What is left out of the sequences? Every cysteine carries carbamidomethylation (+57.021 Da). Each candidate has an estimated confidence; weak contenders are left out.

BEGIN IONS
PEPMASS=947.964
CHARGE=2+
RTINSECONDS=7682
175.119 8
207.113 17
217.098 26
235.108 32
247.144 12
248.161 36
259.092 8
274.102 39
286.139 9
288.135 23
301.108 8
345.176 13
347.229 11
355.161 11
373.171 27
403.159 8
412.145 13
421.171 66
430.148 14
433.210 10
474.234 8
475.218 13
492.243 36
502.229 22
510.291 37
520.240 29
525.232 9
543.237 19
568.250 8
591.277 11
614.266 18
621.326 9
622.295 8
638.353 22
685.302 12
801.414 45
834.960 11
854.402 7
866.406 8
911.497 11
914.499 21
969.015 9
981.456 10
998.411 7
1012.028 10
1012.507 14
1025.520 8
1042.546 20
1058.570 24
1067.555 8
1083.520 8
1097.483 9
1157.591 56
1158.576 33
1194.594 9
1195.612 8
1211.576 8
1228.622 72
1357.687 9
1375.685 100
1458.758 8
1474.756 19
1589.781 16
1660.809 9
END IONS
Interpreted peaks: {"a2": 207.113, "b2-H2O": 217.098, "b2": 235.108, "internal-VF": 247.144, "y2": 248.161, "internal-SAD": 274.102, "internal-ADV": 286.139, "b3-H2O": 288.135, "y3": 347.229, "internal-SADV": 373.171, "b4-H2O": 403.159, "b4": 421.171, "internal-ADVF": 433.210, "a5": 492.243, "b5-H2O": 502.229, "y4": 510.291, "b5": 520.240, "y5-NH3": 621.326, "y5": 638.353, "y6": 801.414, "y7": 914.499, "y8-NH3": 1025.520, "y8": 1042.546, "y9": 1157.591, "y10": 1228.622, "y11-H2O": 1357.687, "y11": 1375.685, "y12": 1474.756, "y13": 1589.781, "y14": 1660.809}
Assignment: FSADVFADQLYQYVTK
Confidence: 99%
Modifications: none
Matched intensity: 69%
Neutral mass: 1893.913 Da

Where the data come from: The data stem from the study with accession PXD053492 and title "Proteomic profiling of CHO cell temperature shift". Source organism: Cricetulus griseus. Digestion protease: trypsin. Instrument: Orbitrap Eclipse; fragmentation: HCD.